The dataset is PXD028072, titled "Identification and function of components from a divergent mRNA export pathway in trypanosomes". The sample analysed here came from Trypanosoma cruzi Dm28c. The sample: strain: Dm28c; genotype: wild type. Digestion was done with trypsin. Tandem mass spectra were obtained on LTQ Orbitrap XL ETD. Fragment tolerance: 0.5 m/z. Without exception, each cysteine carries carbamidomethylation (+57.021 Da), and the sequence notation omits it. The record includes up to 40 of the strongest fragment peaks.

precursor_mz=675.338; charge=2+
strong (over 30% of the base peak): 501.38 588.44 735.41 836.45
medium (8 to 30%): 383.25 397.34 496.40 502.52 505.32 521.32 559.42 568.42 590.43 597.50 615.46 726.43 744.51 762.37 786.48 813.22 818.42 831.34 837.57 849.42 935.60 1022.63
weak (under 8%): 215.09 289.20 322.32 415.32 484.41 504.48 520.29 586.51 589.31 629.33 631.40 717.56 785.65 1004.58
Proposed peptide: DVLSVTFSPDNR
Assignment confidence: very high
Elemental formula: C58H92N16O21; Theoretical neutral mass: 1348.6623 Da; Intensity explained: 79%; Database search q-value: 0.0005; From protein: Activated protein kinase C receptor homolog (TCDM_07871, V5BDQ2); Residues: 111-122; Taxon: Trypanosoma cruzi
Peak assignments:
215.09: b2
289.20: y2
397.34: b4-H2O
415.32: b4
484.41: y4-NH3
496.40: b5-H2O
501.38: y4
502.52: y4 13C
559.42: y10-H2O^2
568.42: y10^2
588.44: y5
589.31: y5 13C
597.50: b6-H2O
615.46: b6
717.56: y6-H2O
735.41: y6
744.51: b7-H2O
762.37: b7
818.42: y7-H2O
836.45: y7
837.57: y7 13C
849.42: b8
935.60: y8
1004.58: y9-H2O
1022.63: y9